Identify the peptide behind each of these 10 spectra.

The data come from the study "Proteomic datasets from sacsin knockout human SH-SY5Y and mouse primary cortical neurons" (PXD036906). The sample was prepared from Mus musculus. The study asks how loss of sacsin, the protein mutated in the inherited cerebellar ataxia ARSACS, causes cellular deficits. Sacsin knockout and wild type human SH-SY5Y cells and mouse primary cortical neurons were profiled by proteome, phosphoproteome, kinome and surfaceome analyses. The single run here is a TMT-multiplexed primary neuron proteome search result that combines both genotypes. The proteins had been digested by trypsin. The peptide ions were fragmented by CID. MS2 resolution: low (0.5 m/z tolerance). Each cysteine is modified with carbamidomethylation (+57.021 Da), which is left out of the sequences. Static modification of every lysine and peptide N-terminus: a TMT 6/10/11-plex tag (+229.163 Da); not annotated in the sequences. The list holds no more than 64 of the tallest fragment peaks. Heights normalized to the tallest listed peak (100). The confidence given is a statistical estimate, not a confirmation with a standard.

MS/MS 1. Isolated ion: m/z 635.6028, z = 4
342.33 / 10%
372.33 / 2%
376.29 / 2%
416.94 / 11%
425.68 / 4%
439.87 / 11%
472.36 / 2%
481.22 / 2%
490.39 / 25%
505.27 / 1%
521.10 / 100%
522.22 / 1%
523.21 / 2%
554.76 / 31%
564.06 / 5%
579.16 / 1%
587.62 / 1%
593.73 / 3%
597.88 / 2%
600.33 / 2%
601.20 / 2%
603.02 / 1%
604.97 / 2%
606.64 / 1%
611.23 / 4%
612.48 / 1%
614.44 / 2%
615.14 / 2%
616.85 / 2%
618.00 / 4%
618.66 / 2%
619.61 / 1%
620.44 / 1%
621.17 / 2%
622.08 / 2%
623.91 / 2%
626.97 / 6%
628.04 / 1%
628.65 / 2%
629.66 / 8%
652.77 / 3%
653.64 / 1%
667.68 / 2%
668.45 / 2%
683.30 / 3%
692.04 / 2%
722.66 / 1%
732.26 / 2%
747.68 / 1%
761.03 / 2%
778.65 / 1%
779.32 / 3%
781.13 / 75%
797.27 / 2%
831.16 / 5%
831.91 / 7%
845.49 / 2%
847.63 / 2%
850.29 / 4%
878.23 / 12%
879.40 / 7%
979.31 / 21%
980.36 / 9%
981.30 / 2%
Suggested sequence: LDFSSAEPEVKPFEEK - high, 99%
Cleavages seen: 6 of 15
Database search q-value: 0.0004
From protein: Dedicator of cytokinesis protein 9 (Dock9, Q8BIK4)
Marked peaks: b7(2+) (490.39) | y9(3+) (521.10) | b10(2+) (652.77) | b4 (692.04) | b5 (779.32) | y4 or y9(2+) (781.13) | b11(2+) (831.16) | b6 (850.29) | y5 (878.23) | y5 M+1 (879.40) | b7 (979.31) | b7 M+1 (980.36)

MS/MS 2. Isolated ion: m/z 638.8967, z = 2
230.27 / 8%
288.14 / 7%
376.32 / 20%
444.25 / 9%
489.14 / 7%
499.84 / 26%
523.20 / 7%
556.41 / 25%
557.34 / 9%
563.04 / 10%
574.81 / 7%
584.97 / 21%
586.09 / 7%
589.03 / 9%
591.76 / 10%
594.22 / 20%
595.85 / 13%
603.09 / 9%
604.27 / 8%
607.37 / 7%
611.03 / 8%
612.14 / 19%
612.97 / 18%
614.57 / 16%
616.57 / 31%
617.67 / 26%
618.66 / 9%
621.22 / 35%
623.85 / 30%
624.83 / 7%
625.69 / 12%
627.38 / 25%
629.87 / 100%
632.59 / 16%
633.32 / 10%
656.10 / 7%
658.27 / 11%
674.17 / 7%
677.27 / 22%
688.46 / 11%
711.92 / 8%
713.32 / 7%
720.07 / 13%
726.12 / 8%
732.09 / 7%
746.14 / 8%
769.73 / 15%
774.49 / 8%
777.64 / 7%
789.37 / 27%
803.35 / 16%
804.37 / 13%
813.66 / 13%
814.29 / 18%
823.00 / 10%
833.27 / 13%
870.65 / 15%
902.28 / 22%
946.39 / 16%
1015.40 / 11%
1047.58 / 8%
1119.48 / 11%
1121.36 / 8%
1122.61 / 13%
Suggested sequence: TILTMLLSR - high, 99%
Cleavages seen: 7 of 8
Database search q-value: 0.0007
From protein: Cullin-9 (Cul9, Q80TT8)
Marked peaks: b2 (444.25) | parent-18(2+) (629.87) | b4 (658.27) | y6 (720.07) | b5 (789.37) | y7 (833.27) | b6 (902.28) | y8 (946.39) | b7 (1015.40)

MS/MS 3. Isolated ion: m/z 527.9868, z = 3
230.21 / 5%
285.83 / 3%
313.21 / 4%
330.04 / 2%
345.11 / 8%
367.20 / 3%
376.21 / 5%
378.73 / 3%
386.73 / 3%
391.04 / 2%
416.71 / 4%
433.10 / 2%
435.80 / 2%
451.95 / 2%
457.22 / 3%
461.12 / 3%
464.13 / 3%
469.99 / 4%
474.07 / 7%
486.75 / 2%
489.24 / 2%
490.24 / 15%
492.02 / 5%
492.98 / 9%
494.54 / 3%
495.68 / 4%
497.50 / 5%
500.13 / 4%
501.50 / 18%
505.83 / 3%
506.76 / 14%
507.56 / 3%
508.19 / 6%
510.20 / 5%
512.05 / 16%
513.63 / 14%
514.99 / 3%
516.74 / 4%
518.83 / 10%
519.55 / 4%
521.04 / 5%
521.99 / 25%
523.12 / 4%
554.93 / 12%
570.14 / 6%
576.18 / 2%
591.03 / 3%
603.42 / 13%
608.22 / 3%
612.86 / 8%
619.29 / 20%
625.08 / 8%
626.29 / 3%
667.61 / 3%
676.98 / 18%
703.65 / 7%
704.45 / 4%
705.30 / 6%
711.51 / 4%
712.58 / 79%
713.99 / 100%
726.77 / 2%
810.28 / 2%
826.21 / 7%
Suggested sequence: DEEFVKK - fairly high, 90%
Cleavages seen: 4 of 6
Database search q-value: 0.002
From protein: Myelin expression factor 2 (Myef2, Q8C854)
Marked peaks: b1 (345.11) | y1 (376.21) | y4(2+) (490.24) | parent-18(3+) (521.99) | y5(2+) (554.93) | b3 (603.42) | y6(2+) (619.29)

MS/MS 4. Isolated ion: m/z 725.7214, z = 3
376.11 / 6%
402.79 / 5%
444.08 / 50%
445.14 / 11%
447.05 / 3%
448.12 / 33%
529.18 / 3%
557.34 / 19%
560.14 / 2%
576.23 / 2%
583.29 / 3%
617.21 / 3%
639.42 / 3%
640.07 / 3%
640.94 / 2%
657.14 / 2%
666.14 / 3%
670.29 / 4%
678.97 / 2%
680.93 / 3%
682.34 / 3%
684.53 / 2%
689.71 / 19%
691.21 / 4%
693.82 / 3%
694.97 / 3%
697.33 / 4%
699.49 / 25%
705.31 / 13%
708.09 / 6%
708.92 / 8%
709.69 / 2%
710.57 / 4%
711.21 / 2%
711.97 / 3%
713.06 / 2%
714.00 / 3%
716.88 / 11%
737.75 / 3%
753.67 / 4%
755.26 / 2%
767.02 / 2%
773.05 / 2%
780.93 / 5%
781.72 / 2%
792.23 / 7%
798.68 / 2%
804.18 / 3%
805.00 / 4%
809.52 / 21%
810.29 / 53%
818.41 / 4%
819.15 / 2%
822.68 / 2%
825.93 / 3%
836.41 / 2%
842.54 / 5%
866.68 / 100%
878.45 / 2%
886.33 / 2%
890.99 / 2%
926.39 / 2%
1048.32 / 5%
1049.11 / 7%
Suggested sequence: DSAVASEFELVQLLPGDR - fairly high, 90%
Cleavages seen: 4 of 17
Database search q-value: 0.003
From protein: Ral guanine nucleotide dissociation stimulator-like 2 (Rgl2, Q61193)
Marked peaks: y4 (444.08) | y4 M+1 (445.14) | y5 (557.34) | y6 (670.29) | b11(2+) (689.71) | y12-18(2+) (699.49) | b13(2+) (810.29) | b14(2+) (866.68)

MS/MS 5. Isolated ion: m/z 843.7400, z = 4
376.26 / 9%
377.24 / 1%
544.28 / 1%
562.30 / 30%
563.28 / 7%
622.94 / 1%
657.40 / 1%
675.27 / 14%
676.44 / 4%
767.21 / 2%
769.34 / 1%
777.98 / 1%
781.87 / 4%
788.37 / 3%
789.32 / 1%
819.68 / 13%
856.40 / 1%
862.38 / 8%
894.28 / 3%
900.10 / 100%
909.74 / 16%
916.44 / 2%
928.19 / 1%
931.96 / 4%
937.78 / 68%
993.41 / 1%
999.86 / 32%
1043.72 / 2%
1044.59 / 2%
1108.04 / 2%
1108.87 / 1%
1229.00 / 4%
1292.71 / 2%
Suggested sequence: ILSLICNNSSEKPTAQQLQILWK - fairly high, 90%
Cleavages seen: 6 of 22
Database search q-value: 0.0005
From protein: Phospholipase A-2-activating protein (Plaa, P27612)
Marked peaks: y1 (376.26) | y1 M+1 (377.24) | y2 (562.30) | y2 M+1 (563.28) | y3 (675.27) | y3 M+1 (676.44) | y4 (788.37) | y4 M+1 (789.32) | y18-18(3+) or b19(3+) (862.38) | b12(2+) (909.74) | y5 (916.44) | y20-18(3+) or b21(3+) (937.78) | b18(2+) (1229.00)

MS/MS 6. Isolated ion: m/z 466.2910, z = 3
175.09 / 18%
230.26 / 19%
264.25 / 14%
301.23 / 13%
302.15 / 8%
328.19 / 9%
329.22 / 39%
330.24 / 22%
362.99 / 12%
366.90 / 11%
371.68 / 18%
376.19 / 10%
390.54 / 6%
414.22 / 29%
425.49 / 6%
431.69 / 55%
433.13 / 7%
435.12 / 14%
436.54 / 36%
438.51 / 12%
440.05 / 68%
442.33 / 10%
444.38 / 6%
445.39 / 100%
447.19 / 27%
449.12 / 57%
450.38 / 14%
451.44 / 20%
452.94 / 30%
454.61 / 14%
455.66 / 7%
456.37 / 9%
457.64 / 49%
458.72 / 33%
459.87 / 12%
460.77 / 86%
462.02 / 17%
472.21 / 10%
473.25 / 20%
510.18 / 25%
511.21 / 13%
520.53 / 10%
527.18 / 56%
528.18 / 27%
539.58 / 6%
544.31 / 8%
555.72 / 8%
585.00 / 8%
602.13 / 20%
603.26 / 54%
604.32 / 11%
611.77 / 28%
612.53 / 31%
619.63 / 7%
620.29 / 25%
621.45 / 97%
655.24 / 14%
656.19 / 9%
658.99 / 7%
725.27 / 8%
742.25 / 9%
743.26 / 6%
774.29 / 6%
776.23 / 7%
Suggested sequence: ALLQSQPVRR - high, 99%
Cleavages seen: 3 of 9
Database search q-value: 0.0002
From protein: Activating molecule in BECN1-regulated autophagy protein 1 (Ambra1, A2AH22)
Marked peaks: y1 (175.09) | y4(2+) or b3(2+) (264.25) | b1 (301.23) | y6(2+) or b5(2+) (371.68) | b2 (414.22) | y4 or b3 (527.18) | b9(2+) (611.77) | y5 or b4 (655.24) | y6 or b5 (742.25)

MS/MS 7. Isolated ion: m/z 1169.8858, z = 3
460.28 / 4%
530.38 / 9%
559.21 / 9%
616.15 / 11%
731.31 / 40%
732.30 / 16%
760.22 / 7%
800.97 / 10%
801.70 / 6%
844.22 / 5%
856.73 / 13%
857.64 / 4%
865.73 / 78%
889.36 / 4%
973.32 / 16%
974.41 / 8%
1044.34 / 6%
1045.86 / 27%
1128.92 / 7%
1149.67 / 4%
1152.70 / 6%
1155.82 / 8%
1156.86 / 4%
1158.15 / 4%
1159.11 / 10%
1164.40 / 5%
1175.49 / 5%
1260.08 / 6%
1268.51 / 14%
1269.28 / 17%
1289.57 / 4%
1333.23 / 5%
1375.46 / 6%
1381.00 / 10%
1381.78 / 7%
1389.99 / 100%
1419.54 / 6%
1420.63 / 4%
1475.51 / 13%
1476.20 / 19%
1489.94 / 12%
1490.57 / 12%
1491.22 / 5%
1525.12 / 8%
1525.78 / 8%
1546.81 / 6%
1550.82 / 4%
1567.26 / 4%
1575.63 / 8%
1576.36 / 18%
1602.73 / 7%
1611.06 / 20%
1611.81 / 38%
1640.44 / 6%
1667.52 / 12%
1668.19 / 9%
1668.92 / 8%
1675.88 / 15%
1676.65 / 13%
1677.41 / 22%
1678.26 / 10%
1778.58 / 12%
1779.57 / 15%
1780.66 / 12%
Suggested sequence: ETVGDLEAMNEMNDELQENARETELELR - high, 99%
Cleavages seen: 18 of 27
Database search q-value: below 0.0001
From protein: Dynactin subunit 1 (Dctn1, O08788)
Marked peaks: b2 (460.28) | y4 (530.38) | b3 (559.21) | b4 (616.15) | b5 (731.31) | b5 M+1 (732.30) | y6 (760.22) | y13(2+) (800.97) | b6 (844.22) | y14-17(2+) or y14-18(2+) (856.73) | y14(2+) (865.73) | y7 (889.36) | b7 (973.32) | b7 M+1 (974.41) | b8 (1044.34) | y17(2+) (1045.86) | b9 (1175.49) | y21(2+) (1268.51) | b10 (1289.57) | y25(2+) (1475.51) | b24(2+) (1489.94) | y27(2+) (1575.63) | b26(2+) (1611.06) | b27(2+) (1667.52) | b14 (1778.58) | b14 M+1 (1779.57)

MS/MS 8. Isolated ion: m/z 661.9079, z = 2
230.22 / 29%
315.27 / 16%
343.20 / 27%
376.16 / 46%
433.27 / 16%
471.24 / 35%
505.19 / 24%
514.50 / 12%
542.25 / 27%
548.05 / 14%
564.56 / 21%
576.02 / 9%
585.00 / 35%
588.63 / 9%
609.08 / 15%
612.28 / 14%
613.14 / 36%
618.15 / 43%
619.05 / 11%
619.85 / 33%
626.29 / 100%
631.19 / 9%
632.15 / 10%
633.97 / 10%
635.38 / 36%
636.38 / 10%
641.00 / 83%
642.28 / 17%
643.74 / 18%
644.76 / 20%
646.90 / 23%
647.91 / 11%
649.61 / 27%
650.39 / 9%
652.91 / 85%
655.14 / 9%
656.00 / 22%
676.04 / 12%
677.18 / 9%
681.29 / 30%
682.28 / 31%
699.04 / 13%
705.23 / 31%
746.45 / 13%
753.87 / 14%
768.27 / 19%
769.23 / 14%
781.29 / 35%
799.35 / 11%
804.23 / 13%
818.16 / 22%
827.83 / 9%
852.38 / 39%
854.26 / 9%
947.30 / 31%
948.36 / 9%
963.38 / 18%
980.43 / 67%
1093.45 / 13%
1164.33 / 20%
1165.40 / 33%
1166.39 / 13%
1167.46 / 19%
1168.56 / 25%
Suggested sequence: IQAYLEK - high, 99%
Cleavages seen: 6 of 6
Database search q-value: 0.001
Marked peaks: a1 (315.27) | b1 (343.20) | y1 (376.16) | b2 (471.24) | y2 (505.19) | b3 (542.25) | y3 (618.15) | y3 M+1 (619.05) | parent-18(2+) (652.91) | b4 (705.23) | y4 (781.29) | y5 (852.38) | b6 (947.30) | b6 M+1 (948.36) | y6-17 (963.38) | y6 (980.43)

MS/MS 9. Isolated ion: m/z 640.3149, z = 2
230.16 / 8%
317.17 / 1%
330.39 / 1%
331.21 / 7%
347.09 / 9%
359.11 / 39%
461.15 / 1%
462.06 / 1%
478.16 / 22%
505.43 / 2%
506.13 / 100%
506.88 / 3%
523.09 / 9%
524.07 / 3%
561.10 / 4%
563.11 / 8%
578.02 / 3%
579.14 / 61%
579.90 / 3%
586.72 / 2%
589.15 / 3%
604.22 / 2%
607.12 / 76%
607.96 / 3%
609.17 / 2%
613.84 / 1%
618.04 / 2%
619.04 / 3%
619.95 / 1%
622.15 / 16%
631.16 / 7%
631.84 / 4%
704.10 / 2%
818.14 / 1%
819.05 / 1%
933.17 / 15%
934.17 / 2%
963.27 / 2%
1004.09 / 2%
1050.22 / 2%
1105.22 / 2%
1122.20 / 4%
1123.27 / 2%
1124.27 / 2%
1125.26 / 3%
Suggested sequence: SGSGWNDATR - fairly high, 90%
Cleavages seen: 1 of 9
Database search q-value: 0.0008
From protein: Trinucleotide repeat-containing gene 6C protein (Tnrc6c, Q3UHC0)
Marked peaks: y3 (347.09) | b7 (933.17) | b7 M+1 (934.17)

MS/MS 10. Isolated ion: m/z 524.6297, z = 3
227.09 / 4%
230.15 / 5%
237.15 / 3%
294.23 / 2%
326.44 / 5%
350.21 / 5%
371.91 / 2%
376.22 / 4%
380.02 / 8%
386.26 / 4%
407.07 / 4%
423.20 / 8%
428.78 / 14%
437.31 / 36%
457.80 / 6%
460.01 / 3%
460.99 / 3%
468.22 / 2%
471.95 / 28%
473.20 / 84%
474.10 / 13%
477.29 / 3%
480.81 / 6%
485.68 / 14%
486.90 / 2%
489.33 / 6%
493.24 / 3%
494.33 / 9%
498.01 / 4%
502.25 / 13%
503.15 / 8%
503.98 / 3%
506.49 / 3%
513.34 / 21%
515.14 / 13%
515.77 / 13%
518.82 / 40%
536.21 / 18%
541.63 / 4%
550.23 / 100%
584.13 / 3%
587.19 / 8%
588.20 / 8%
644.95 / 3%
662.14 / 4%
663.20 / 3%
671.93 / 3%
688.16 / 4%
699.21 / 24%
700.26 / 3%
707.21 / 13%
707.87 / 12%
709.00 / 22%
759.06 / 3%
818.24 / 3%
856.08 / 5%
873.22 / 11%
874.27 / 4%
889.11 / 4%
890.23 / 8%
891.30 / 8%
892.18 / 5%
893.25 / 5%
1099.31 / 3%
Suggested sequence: RVCNNPEPK - high, 98%
Cleavages seen: 6 of 8
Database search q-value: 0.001
Marked peaks: y4(2+) (350.21) | y1 (376.22) | b1 (386.26) | y5(2+) (407.07) | b5(2+) (437.31) | b2-17 (468.22) | y2 (473.20) | y2 M+1 (474.10) | b6(2+) (485.68) | parent-18(3+) (518.82) | b7(2+) (550.23) | y4 (699.21) | y4 M+1 (700.26) | b5 (873.22) | b5 M+1 (874.27) | b7 (1099.31)